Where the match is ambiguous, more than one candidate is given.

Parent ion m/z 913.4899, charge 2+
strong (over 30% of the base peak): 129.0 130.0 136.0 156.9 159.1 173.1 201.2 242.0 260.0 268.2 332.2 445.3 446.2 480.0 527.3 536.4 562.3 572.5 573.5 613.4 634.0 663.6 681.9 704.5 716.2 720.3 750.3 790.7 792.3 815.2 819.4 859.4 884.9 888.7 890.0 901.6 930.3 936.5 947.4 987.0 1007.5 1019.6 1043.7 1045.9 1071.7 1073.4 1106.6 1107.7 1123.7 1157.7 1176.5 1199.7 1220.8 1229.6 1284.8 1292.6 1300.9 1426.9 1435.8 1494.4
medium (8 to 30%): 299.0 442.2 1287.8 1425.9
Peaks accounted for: 332.2 [y3 +GKK]; 445.3 [y4 +L]; 573.5 [y5 +Q]; 819.4 [y7 +VF]; 1019.6 [y9 +SL]; 1106.6 [y10 +S]; 1435.8 [y13 +DTL]; 260.0 [b3 +STA]; 720.3 [b7]; 1007.5 [b10 +SSL]; 1107.7 [y10 isotope]
Hits:
  STAMDTLSSLVFQLGKK | 99%
Formula: C80H136N20O26S | Monoisotopic mass: 1824.9655 Da | Precursor error: -0.2 ppm | Share of listed intensity explained: 21% | Backbone bonds with an ion: 8 of 16

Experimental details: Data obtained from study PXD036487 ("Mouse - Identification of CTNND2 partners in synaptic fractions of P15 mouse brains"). Species: Mus musculus. The proteins underwent trypsin digestion. Instrument: Orbitrap Fusion; fragmentation: HCD. Low-resolution MS/MS; allow 0.5 m/z on fragment masses.